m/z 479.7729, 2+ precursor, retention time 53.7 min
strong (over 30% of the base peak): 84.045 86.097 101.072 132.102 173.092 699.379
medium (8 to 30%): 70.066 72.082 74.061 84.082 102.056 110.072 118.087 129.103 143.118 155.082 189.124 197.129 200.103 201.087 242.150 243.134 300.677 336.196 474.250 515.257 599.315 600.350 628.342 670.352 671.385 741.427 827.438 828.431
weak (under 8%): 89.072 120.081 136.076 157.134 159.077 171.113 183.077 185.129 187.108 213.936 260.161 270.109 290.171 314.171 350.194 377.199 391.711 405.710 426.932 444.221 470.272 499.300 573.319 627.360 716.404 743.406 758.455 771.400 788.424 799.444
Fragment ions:
86.10  imm(L/I)
132.10  y1
173.09  a2
699.38  b7
101.07  imm(Q)
84.05  imm(E-H2O)
628.34  b6
201.09  b2
243.13  y2-NH3
242.15  y2-H2O
102.06  imm(E)
827.44  b8
200.10  internal-AQ
671.39  a7
600.35  a6
741.43  y7-NH3
515.26  b5
758.46  y7
157.13  internal-AL-CO
799.44  a8
185.13  internal-AL
183.08  b2-H2O
260.16  y2
405.71  b8-NH3²⁺
350.19  b7²⁺
314.17  y3-NH3
444.22  b4
270.11  b3-H2O
Top candidate: AESRALAQL
Estimated probability: 99%
Formula: C40H71N13O14 | Monoisotopic mass: 957.5243 Da | Error: +7.2 ppm | Intensity explained: 60% | Bond coverage: 6 of 8 | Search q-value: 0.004 | Protein's organism: Homo sapiens | Precursor neutral mass: 957.531 Da | Order taken from the database: A1-E2, S3-R4

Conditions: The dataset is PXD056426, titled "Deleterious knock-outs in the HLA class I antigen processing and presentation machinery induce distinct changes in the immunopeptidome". Sample from Homo sapiens. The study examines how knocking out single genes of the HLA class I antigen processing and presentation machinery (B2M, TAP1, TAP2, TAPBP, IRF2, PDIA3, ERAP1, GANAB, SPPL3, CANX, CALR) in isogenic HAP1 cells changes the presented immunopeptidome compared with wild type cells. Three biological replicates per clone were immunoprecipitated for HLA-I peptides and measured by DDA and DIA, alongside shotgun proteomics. Digestion enzyme: none used. MS instrument: Q Exactive HF | fragmentation: HCD.